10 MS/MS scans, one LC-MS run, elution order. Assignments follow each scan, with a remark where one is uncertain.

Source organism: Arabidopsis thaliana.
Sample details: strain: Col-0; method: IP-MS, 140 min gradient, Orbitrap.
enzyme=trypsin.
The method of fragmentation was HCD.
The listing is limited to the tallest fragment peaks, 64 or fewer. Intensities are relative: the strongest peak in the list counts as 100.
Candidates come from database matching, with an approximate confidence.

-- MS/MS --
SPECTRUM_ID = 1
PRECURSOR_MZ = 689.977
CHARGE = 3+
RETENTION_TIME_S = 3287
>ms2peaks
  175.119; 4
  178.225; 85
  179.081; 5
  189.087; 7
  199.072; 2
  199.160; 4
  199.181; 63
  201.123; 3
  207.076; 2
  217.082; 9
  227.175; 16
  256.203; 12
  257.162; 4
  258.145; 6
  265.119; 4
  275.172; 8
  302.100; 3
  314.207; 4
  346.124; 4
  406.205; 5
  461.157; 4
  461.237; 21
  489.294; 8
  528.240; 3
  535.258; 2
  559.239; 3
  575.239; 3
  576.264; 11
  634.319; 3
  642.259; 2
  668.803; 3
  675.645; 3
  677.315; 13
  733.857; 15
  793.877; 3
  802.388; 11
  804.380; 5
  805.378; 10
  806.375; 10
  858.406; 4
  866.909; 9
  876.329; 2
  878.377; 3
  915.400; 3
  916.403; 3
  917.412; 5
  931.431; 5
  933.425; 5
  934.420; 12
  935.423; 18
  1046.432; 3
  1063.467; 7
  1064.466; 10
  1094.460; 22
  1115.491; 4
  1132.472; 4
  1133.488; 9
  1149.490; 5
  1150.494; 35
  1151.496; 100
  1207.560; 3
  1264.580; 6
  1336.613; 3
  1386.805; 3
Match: (+43.01)-YEEHLYERDEGDKWR 40%; another sequence or form 60%
Annotated peaks:
y(1)+	175.119
a(1)+	179.081
b(1)+	207.076
y(3)+	489.294
y(12)+++	535.258
y(10)-NH3++	668.803
y(10)++	677.315
y(11)++	733.857
y(12)-NH3++	793.877
y(12)++	802.388
y(13)++	866.909
b(6)+	878.377
y(14)++	931.431

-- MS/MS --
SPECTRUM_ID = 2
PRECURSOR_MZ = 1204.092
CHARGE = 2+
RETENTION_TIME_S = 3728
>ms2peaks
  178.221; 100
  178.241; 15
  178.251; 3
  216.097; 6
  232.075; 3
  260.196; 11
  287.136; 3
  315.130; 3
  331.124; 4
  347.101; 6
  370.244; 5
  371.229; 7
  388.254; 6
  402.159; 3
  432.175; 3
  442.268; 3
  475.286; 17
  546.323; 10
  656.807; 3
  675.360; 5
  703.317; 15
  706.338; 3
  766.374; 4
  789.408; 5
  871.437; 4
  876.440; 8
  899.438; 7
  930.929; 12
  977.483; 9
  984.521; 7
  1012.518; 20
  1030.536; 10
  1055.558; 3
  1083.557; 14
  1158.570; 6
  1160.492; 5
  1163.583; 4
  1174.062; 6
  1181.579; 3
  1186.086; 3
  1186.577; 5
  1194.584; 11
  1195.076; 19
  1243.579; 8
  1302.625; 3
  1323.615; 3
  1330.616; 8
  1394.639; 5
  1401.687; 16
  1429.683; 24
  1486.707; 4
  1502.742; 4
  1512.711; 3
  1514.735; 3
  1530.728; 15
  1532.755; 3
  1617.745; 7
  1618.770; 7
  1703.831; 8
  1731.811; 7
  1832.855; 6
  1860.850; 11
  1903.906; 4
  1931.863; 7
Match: AC(+57.02)DVTRPVIAC(+57.02)SVTSNEASQLK via the M+1 peak 99%
Elemental formula: C98H168N30O36S2
Intensity explained: 67%
Residues whose order the peaks leave open: A1-C2, V4-R6, P7-V8, L21-K22
Annotated peaks:
internal SQ	216.097
b(2)+	232.075
y(2)+	260.196
internal ASQ	287.136
internal NEA	315.130
internal SNE	331.124
b(3)+	347.101
y(3)-H2O+	370.244
y(3)-NH3+	371.229
y(3)+	388.254
internal SNEA	402.159
y(4)+	475.286
y(5)+	546.323
b(12)-H2O++	656.807
y(6)+	675.360
b(6)+	703.317
b(13)-H2O++	706.338
y(7)+	789.408
a(8)+	871.437
y(8)+	876.440
b(8)+	899.438
b(17)++	930.929
y(9)+	977.483
a(9)+	984.521
b(9)+	1012.518
y(19)++	1030.536
a(10)+	1055.558
b(10)+	1083.557
y(11)+	1163.583
parent-H2O++	1194.584
parent-NH3++	1195.076
b(11)+	1243.579
a(12)+	1302.625
y(12)+	1323.615
b(12)+	1330.616
y(13)+	1394.639
a(13)+	1401.687
b(13)+	1429.683
a(14)+	1502.742
b(14)-H2O+	1512.711
b(14)+	1530.728
b(15)+	1617.745
b(16)+	1731.811
a(17)+	1832.855
b(17)+	1860.850
b(18)+	1931.863

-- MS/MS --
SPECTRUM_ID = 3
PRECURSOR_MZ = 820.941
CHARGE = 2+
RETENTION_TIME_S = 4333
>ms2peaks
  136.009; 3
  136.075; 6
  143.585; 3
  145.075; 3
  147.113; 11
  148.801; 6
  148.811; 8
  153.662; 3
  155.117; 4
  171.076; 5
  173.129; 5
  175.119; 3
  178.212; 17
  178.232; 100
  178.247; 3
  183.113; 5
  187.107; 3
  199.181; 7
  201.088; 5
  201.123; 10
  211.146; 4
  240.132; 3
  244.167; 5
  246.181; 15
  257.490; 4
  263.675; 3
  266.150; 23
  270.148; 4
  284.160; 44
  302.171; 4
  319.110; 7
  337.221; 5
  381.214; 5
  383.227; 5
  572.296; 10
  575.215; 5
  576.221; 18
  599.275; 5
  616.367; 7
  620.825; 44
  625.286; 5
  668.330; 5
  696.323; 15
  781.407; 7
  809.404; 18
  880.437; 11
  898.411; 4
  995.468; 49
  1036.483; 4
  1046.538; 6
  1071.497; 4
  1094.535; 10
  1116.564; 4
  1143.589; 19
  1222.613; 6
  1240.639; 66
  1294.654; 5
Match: LSTVPPAETEAIADVK 99%
Elemental formula: C72H121N17O26
Intensity explained: 42%
Residues whose order the peaks leave open: L1-S2, A7-E10, A11-D14
Annotated peaks:
y(1)+	147.113
a(2)+	173.129
b(2)-H2O+	183.113
b(2)+	201.123
y(2)+	246.181
internal PPA	266.150
b(3)-H2O+	284.160
b(3)+	302.171
b(4)-H2O+	383.227
y(11)++	572.296
y(6)+	616.367
y(12)++	620.825
internal PPAETE	625.286
y(10)+	1046.538
y(11)+	1143.589
y(12)+	1240.639

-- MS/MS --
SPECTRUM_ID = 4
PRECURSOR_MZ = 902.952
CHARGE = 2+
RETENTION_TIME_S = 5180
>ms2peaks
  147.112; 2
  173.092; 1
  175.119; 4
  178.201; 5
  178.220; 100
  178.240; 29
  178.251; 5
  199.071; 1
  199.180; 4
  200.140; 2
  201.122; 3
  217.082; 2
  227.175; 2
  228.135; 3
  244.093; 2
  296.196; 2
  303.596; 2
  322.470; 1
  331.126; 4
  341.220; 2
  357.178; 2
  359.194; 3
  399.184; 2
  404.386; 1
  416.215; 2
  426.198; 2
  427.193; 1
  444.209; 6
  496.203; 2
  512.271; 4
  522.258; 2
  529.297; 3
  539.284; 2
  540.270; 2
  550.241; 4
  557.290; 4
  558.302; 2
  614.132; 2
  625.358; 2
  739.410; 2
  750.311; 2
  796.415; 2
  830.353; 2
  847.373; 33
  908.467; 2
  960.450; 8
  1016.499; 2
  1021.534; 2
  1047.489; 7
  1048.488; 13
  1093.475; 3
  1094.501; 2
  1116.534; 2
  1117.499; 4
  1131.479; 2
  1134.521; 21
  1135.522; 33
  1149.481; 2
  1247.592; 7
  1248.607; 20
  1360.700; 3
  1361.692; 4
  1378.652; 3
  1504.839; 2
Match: LSENLLSSLPAESC(+57.02)QR via the M+1 peak 99%
Elemental formula: C74H126N22O28S
Intensity explained: 43%
Residues whose order the peaks leave open: L1-S2, E3-N4, A11-E12, S13-Q15
Annotated peaks:
y(1)+	175.119
b(2)+	201.122
internal SEN	331.126
internal NLL	341.220
internal ENL	357.178
a(4)+	416.215
b(4)-H2O+	426.198
b(4)+	444.209
a(5)+	529.297
b(5)-H2O+	539.284
b(5)-NH3+	540.270
y(4)+	550.241
b(5)+	557.290
b(7)-H2O+	739.410
y(6)+	750.311
y(7)-NH3+	830.353
y(7)+	847.373
y(8)+	960.450
y(9)+	1047.489
y(9)+ 13C	1048.488
y(10)-NH3+	1117.499
y(10)+	1134.521
y(10)+ 13C	1135.522
y(11)+	1247.592
y(12)+	1360.700

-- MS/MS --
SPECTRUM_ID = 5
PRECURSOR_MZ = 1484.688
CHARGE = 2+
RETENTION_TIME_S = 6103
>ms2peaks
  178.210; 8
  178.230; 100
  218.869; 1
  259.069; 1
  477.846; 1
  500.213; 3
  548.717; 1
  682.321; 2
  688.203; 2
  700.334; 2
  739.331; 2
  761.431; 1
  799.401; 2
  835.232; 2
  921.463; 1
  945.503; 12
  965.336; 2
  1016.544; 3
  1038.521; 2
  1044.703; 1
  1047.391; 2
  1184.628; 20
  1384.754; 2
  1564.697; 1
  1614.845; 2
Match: NGDC(+57.02)SNGM(+15.99)IVSTTTESIPAAPSWETVVK via the M+1 peak 90%
Elemental formula: C124H199N33O47S2
Intensity explained: 30%
Residues whose order the peaks leave open: N1-I9, V10-T13, T14-E15, S16-I17, P18-A19, P21-S22, W23-K28
Annotated peaks:
internal PSWE	500.213
b(7)-NH3+	688.203
internal PSWETV	700.334
y(6)+	761.431
y(15)-NH3++	799.401
b(8)-NH3+	835.232
y(8)+	945.503
b(9)+	965.336
y(9)+	1016.544
b(10)-NH3+	1047.391
y(11)+	1184.628
y(13)+	1384.754
y(15)+	1614.845

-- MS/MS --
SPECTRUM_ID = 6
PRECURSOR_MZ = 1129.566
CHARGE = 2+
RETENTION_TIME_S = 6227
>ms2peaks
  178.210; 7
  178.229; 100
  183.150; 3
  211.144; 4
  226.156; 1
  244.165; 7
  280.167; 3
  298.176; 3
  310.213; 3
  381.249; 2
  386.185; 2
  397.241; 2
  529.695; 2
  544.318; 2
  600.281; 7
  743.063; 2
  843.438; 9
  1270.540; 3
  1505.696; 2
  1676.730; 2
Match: ISPIVAYFSTGYDPC(+57.02)KVDPK via the M+1 peak 60%; another sequence or form 40%
Annotated peaks:
y(2)-H2O+	226.156
y(2)+	244.165
b(3)-H2O+	280.167
b(3)+	298.176
y(7)+	843.438
y(14)+	1676.730

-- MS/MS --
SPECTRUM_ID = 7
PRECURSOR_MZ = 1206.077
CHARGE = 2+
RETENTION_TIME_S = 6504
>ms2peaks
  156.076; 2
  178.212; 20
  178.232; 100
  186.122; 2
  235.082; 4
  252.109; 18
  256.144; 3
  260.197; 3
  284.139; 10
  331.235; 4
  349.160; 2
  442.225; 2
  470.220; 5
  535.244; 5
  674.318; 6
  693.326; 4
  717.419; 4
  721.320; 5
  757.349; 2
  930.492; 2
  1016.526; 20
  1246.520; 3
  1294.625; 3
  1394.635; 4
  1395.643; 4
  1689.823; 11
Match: NHPWWPGQIYDPSDASDLALK via the M+1 peak 90%
Elemental formula: C111H156N28O33
Intensity explained: 40%
Residues whose order the peaks leave open: N1-H2, P6-I9, Y10-D11, P12-D14, A15-L18, L20-K21
Annotated peaks:
b(2)-NH3+	235.082
b(2)+	252.109
y(2)+	260.197
y(3)+	331.235
b(3)+	349.160
internal PWW	470.220
b(4)+	535.244
internal PGQIYD	674.318
a(5)+	693.326
y(7)+	717.419
b(5)+	721.320
y(10)+	1016.526
y(12)+	1294.625
b(11)+	1394.635
b(11)+ 13C	1395.643
y(16)+	1689.823

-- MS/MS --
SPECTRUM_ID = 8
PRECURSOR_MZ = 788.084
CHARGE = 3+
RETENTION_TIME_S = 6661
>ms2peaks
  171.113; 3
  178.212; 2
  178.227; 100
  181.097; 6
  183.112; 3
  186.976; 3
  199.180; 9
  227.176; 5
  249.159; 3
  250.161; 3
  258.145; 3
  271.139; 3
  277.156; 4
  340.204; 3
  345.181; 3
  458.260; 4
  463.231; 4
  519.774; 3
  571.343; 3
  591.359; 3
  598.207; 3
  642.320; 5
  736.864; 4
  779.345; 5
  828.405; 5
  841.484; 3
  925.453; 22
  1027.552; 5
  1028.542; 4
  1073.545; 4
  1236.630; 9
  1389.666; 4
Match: IGSSLIAQAADVPTLPWS(+27.99)GSHVK 45%; IGSSLIAQAADVPTLPWSGS(+27.99)HVK 45%; another sequence or form 10%
Annotated peaks, taking the likeliest candidate:
b(2)+	171.113
b(3)+	258.145
internal AQA	271.139
b(4)+	345.181
b(5)+	458.260
y(8)++	463.231
y(9)++	519.774
b(6)+	571.343
y(6)+	642.320
y(7)+	828.405
b(9)+	841.484
y(8)+	925.453
b(11)+	1027.552
y(11)+	1236.630

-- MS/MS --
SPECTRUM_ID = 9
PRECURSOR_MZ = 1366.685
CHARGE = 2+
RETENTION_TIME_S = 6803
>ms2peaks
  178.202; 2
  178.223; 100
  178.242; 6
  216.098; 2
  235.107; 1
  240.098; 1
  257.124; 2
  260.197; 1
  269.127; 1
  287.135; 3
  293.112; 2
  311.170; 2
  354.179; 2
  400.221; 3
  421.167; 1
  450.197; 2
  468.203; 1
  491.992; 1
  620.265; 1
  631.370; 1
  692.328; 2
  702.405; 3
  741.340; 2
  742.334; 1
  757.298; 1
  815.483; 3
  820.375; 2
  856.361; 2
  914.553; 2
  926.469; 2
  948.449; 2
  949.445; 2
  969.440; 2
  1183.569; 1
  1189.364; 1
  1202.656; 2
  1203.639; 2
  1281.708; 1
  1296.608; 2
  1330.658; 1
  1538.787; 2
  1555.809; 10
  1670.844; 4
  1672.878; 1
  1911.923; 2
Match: ISQAYEQQIDPQQC(+57.02)QVLAEELLK via the M+1 peak 99%
Elemental formula: C118H191N31O41S
Intensity explained: 21%
Residues whose order the peaks leave open: I1-A4, Y5-E6, P11-Q13, C14-Q15, E19-L21, L22-K23
Annotated peaks:
y(2)+	260.197
b(3)-H2O+	311.170
b(4)+	400.221
y(5)+	631.370
b(6)+	692.328
y(6)+	702.405
y(7)+	815.483
b(7)+	820.375
y(8)+	914.553
b(8)+	948.449
b(8)+ 13C	949.445
y(10)+	1202.656
y(13)-NH3+	1538.787
y(13)+	1555.809
y(14)+	1670.844

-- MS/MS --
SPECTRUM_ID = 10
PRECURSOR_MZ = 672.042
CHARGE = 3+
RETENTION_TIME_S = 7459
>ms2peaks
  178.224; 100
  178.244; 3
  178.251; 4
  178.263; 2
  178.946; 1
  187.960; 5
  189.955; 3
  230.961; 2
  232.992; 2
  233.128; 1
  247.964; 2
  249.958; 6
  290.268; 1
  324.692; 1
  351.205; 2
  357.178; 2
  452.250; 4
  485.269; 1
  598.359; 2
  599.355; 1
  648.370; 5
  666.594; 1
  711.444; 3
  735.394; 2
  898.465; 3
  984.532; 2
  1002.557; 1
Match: KLENLIFGSLYSPVTFGK via the M+1 peak 99%
Elemental formula: C96H149N21O26
Intensity explained: 16%
Residues whose order the peaks leave open: K1-N4, F7-S9, P13-V14, F16-K18
Annotated peaks:
y(6)++	324.692
y(3)+	351.205
y(4)+	452.250
b(4)+	485.269
b(5)+	598.359
y(6)+	648.370
b(6)+	711.444
y(7)+	735.394
y(8)+	898.465
b(9)-H2O+	984.532
b(9)+	1002.557